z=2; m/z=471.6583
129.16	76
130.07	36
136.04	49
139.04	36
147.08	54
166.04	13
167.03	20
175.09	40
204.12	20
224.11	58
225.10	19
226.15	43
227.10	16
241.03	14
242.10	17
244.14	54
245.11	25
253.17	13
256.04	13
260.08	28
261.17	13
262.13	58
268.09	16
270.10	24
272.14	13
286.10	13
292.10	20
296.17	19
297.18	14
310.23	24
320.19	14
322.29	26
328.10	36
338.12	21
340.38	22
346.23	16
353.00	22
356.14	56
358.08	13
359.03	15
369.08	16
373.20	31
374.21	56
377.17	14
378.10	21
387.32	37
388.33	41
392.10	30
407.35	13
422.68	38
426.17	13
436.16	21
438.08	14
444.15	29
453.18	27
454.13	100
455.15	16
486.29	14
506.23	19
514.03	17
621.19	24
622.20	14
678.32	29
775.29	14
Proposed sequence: S(ph)PGDEDDK - 0.99
Mods: phosphorylation on S1; Molecular formula: C33H52N9O21P; Monoisotopic mass: 941.3015 Da; Precursor mass error: +0.5 ppm; Bond coverage: 7 of 7
Ion assignments:
| m/z | ion |
|---|---|
| 129.16 | y1-H2O |
| 147.08 | y1 |
| 167.03 | b2-H3PO4 |
| 224.11 | b3-H3PO4 |
| 262.13 | y2 |
| 322.29 | b3 |
| 377.17 | y3 |
| 388.33 | y7++ |
| 422.68 | p-H3PO4++ |
| 506.23 | y4 |
| 621.19 | y5 |
| 678.32 | y6 |
| 775.29 | y7 |

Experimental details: Sample origin: Mus musculus. Instrument | Orbitrap Fusion Lumos. Expect fragment mass errors of up to 0.5 m/z.